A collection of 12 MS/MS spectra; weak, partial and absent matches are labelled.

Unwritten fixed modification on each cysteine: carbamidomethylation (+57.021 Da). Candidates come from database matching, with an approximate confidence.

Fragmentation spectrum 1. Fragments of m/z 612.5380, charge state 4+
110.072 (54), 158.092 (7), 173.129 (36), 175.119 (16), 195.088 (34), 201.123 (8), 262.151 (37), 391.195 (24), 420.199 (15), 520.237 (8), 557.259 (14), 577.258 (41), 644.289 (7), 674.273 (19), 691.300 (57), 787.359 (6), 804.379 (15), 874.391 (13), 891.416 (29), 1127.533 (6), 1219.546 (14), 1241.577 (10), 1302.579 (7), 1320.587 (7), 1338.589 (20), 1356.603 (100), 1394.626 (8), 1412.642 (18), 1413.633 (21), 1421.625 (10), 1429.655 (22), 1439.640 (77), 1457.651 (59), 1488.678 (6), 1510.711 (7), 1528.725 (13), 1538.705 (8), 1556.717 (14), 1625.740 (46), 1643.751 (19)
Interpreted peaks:
- 175.12: y1
- 262.15: y2
- 391.20: y3
- 520.24: y4
- 577.26: y5
- 691.30: y6
- 804.38: y7
- 891.42: y8
- 195.09: b2
- 420.20: b4
- 557.26: b5
- 644.29: b6
- 1127.53: b10
- 1241.58: b11
- 1356.60: b12
- 1457.65: b13
- 1556.72: b14
- 1643.75: b15
- 158.09: y1-NH3
- 674.27: y6-NH3
- 787.36: y7-NH3
- 874.39: y8-NH3
- 1338.59: b12-H2O
- 1439.64: b13-H2O
- 1538.71: b14-H2O
- 1625.74: b15-H2O
- 1429.66: a13
- 1528.73: a14
- 173.13: int. TV-CO
- 201.12: int. TV
- 110.07: H immonium
Top hit: HGPQHSTRPENDTVSLNGEESR
P(correct): 0.99
Precursor mass error: +0.3 ppm
Share of listed intensity explained: 89%

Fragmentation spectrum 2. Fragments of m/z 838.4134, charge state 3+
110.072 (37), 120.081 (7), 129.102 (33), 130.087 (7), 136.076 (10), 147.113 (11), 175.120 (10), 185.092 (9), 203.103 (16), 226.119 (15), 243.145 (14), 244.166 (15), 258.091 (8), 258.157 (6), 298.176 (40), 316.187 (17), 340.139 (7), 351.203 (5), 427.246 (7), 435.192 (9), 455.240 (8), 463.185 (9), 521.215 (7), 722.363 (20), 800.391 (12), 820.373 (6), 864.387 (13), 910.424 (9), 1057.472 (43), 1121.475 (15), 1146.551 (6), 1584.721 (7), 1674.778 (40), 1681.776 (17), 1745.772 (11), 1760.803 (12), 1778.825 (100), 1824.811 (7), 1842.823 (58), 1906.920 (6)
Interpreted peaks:
- 175.12: y1
- 864.39: y7
- 1121.48: y9
- 1745.77: y15
- 1842.82: y16
- 203.10: b2
- 316.19: b3
- 258.16: y2-CH4SO
- 800.39: y7-CH4SO
- 1057.47: y9-CH4SO
- 1584.72: y14-CH4SO
- 1681.78: y15-CH4SO
- 1778.83: y16-CH4SO
- 1824.81: y16-H2O
- 1906.92: y17-CH4SO
- 185.09: b2-H2O
- 298.18: b3-H2O
- 351.20: int. PPGV
- 110.07: H immonium
- 120.08: F immonium
Top hit: TTILNKPPGVSFHPCPTTNEM[Oxidation]R
P(correct): 0.90
Precursor mass error: -0.8 ppm
Share of listed intensity explained: 63%

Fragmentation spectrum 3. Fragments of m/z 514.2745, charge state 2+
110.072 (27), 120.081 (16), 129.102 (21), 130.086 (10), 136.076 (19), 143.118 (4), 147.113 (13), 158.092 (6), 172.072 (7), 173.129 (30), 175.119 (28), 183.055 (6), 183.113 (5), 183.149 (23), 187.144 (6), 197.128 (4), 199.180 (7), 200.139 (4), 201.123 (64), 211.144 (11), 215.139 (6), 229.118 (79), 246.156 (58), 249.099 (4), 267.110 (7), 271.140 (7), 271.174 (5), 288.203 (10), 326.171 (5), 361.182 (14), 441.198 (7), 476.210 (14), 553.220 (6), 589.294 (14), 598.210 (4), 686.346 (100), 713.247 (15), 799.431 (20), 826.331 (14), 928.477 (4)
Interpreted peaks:
- 175.12: y1
- 246.16: y2
- 361.18: y3
- 476.21: y4
- 589.29: y5
- 686.35: y6
- 799.43: y7
- 928.48: y8
- 229.12: b2
- 158.09: y1-NH3
- 201.12: a2
- 183.15: int. LP-CO
- 211.14: int. LP
- 326.17: int. PID
- 441.20: int. PIDD
Top hit: VELPIDDAR
P(correct): 0.90
Next best: VELPLDDAR (0.10)
Mass alone cannot separate the I and L versions.
Precursor mass error: -0.1 ppm
Share of listed intensity explained: 63%

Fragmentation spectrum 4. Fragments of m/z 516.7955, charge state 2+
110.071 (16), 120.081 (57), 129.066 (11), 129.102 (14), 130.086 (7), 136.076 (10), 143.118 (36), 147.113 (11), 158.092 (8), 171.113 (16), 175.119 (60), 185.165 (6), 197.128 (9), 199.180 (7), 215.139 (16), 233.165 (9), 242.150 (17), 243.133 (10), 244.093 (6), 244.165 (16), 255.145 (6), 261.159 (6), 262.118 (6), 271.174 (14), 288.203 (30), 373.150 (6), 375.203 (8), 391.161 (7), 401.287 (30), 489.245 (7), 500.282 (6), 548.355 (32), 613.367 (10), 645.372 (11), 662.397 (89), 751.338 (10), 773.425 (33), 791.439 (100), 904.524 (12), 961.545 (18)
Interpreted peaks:
- 175.12: y1
- 288.20: y2
- 401.29: y3
- 548.36: y4
- 662.40: y5
- 791.44: y6
- 904.52: y7
- 961.55: y8
- 129.07: b2
- 242.15: b3
- 158.09: y1-NH3
- 271.17: y2-NH3
- 645.37: y5-NH3
- 773.43: y6-H2O
- 143.12: int. GL-CO
- 171.11: int. GL
- 215.14: int. LE-CO
- 233.17: int. FL-CO
- 243.13: int. LE
- 244.09: int. EN
- 261.16: int. FL
- 262.12: int. NF
- 373.15: int. ENF-H2O
- 375.20: int. NFL
- 391.16: int. ENF
- 120.08: F immonium
Top hit: AGLENFLLR
P(correct): 0.99
Precursor mass error: +0.1 ppm
Share of listed intensity explained: 83%

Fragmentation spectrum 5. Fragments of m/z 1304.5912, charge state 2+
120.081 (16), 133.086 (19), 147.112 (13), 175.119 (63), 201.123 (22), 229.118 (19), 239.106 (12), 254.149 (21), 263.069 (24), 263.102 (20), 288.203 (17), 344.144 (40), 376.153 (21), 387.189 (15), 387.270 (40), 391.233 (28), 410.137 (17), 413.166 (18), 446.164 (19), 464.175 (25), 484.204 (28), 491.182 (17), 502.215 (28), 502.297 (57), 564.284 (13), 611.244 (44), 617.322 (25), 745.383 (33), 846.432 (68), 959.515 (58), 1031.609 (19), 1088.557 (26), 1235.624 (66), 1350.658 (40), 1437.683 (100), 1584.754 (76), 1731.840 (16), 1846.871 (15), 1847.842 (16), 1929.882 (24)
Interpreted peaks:
- 175.12: y1
- 288.20: y2
- 387.27: y3
- 502.30: y4
- 617.32: y5
- 745.38: y6
- 846.43: y7
- 959.52: y8
- 1088.56: y9
- 1235.62: y10
- 1350.66: y11
- 1437.68: y12
- 1584.75: y13
- 387.19: b4
- 502.22: b5
- 1929.88: y16-CH4SO
- 254.15: b3-H2O
- 484.20: b5-H2O
- 201.12: int. SI
- 229.12: int. ID
- 263.07: int. M[Oxidation]D
- 263.10: int. DF
- 344.14: int. IDD
- 376.15: int. DIM[Oxidation]
- 410.14: int. M[Oxidation]DF
- 491.18: int. DDIM[Oxidation]
- 120.08: F immonium
Top hit: ASIDDIM[Oxidation]DFFSDFELTQDDVIR
P(correct): 0.99
Precursor mass error: -0.3 ppm
Share of listed intensity explained: 79%

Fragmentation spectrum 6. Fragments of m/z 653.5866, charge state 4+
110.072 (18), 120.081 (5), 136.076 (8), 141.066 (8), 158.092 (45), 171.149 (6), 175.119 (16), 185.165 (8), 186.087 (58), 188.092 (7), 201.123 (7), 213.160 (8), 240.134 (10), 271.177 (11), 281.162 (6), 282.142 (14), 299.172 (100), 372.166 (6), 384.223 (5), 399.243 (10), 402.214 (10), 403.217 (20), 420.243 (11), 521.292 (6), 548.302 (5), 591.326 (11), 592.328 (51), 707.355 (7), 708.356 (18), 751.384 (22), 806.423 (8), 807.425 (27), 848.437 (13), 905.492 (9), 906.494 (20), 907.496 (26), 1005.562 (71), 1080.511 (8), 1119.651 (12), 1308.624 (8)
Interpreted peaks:
- 175.12: y1
- 751.38: y7
- 848.44: y8
- 372.17: b3
- 1080.51: b9
- 1308.62: b11
- 158.09: y1-NH3
- 110.07: H immonium
- 136.08: Y immonium
Top hit: YAHLTDELHVEISALAPPAEAHAR
P(correct): 0.80
Next best: YAHLTDELHVEISAIAPPAEAHAR (0.10)
Mass alone cannot separate the I and L versions.

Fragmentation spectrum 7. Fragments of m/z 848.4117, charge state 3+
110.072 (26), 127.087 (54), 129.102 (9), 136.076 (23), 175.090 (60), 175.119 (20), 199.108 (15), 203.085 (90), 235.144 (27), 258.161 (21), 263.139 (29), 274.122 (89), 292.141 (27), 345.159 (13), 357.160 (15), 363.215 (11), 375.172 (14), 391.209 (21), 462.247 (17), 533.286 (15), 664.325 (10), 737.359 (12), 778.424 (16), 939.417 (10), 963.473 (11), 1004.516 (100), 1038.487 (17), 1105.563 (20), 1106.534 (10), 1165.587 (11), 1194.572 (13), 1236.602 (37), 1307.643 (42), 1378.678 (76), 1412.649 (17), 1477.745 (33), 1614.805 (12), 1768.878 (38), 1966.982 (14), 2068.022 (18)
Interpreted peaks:
- 175.12: y1
- 778.42: y6
- 1004.52: y8
- 1105.56: y9
- 1378.68: y12
- 1477.75: y13
- 1614.81: y14
- 1768.88: y16
- 1966.98: y18
- 2068.02: y19
- 203.09: b2
- 274.12: b3
- 391.21: y3-H2O
- 175.09: a2
- 199.11: int. TP
- 292.14: int. PGH
- 375.17: int. AMAT
- 462.25: int. PGHVA
- 533.29: int. PGHVAA
- 110.07: H immonium
- 136.08: Y immonium
Top hit: AMAMATPTPGHVAAMTPEQLQAYR
P(correct): 0.98
Precursor mass error: +0.1 ppm
Share of listed intensity explained: 67%

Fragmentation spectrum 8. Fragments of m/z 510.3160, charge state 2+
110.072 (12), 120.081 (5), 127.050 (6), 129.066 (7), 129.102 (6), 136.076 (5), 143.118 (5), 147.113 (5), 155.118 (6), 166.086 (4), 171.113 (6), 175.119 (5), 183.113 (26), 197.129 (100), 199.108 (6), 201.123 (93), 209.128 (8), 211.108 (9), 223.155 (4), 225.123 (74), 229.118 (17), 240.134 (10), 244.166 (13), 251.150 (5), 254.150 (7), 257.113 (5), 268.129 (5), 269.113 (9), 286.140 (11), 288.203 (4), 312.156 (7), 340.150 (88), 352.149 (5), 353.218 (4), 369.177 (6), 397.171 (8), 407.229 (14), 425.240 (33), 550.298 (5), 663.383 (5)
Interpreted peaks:
- 147.11: y1
- 244.17: y2
- 251.15: b2
- 240.13: b4++
- 550.30: b5
- 663.38: b6
- 129.10: y1-H2O
- 223.16: a2
- 110.07: H immonium
Top hit: HLLDALIPK
P(correct): 0.90
Precursor mass error: -0.1 ppm
Share of listed intensity explained: 10%

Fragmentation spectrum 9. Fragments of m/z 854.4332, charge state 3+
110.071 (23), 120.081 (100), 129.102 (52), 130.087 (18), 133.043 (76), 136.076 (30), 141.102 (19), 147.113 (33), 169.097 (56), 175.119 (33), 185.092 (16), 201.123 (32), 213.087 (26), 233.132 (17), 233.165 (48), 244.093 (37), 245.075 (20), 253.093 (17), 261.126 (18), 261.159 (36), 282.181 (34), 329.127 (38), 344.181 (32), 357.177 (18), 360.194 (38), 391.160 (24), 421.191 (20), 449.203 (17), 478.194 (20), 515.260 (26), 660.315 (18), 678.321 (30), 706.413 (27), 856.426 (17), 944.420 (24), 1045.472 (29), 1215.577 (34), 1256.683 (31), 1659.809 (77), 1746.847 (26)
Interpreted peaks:
- 175.12: y1
- 515.26: y4
- 678.32: y5
- 944.42: y7
- 1045.47: y8
- 1215.58: y10
- 1659.81: y14
- 1746.85: y15
- 261.16: b2
- 421.19: b3
- 660.32: y5-H2O
- 233.17: a2
- 141.10: int. PA-CO
- 169.10: int. PA
- 185.09: int. SP
- 201.12: int. LS
- 244.09: int. NE
- 261.13: int. YP
- 282.18: int. PAI
- 329.13: int. CPA
- 110.07: H immonium
- 120.08: F immonium
- 133.04: C(cam) immonium
- 136.08: Y immonium
Top hit: FLCPAILSPSLFGITHEYPNER
P(correct): 0.90
Precursor mass error: -0.3 ppm
Share of listed intensity explained: 68%

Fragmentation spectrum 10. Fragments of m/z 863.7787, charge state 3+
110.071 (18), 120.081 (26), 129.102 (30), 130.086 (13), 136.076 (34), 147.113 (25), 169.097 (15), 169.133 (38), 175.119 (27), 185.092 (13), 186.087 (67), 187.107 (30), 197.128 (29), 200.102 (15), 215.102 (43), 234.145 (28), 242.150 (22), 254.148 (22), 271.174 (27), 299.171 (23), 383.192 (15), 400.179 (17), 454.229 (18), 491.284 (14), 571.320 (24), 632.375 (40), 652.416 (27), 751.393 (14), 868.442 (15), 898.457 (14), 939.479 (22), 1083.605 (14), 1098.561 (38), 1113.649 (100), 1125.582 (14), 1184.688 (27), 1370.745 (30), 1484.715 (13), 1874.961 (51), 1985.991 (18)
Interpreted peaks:
- 147.11: y1
- 234.15: y2
- 491.28: y5
- 868.44: y8
- 939.48: y9
- 1874.96: y18
- 215.10: b2
- 129.10: y1-H2O
- 130.09: y1-NH3
- 1985.99: y19-NH3
- 187.11: a2
- 299.17: int. GLQ
- 110.07: H immonium
- 120.08: F immonium
- 136.08: Y immonium
Top hit: VDTTGLQPGPHFTSIVAYDVSAVSK
P(correct): 0.90
Precursor mass error: +0.8 ppm
Share of listed intensity explained: 37%

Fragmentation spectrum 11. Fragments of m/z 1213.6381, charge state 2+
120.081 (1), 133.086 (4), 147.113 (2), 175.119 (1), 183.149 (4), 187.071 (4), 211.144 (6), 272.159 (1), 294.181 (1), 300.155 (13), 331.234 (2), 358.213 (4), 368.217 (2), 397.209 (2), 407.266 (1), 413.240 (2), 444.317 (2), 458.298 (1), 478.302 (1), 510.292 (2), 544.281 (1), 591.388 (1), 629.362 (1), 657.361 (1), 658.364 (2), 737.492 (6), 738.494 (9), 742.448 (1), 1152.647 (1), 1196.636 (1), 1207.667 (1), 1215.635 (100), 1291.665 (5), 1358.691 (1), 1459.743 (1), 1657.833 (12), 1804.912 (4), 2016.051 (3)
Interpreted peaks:
- 147.11: y1
- 331.23: y3
- 444.32: y4
- 737.49: y7
- 187.07: b2
- 300.16: b3
- 413.24: b4
- 510.29: b5
- 1358.69: b13
- 272.16: a3
- 120.08: F immonium
Top hit: GELLPIFPTTSSDDSEPPVLALK
P(correct): 0.90
Precursor mass error: -0.5 ppm
Share of listed intensity explained: 16%

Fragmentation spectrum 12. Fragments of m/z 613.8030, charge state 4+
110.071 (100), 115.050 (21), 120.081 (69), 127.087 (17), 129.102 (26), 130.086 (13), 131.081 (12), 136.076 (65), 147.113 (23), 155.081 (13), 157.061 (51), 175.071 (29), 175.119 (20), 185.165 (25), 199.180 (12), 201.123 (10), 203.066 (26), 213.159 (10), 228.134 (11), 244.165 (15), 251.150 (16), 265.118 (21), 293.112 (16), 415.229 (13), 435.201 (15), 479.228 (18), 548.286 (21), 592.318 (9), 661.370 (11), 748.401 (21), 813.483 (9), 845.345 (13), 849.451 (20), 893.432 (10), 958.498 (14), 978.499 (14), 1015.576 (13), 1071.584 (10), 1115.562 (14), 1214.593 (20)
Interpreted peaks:
- 147.11: y1
- 479.23: y4
- 592.32: y5
- 203.07: b2
- 129.10: y1-H2O
- 130.09: y1-NH3
- 201.12: y2-NH3
- 415.23: y4-CH4SO
- 958.50: y9-CH4SO
- 1071.58: y10-CH4SO
- 978.50: b20-H2O++
- 175.07: a2
- 110.07: H immonium
- 120.08: F immonium
Top hit: SDGGEHGATVLGVHLEGPFINM[Oxidation]AK
P(correct): 0.60

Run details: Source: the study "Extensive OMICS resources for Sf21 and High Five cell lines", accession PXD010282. Organisms in this study: Spodoptera frugiperda and Trichoplusia ni. Proteolysis was carried out with trypsin. Processing: isotope clusters collapsed and converted to charge 1; other peaks left as measured.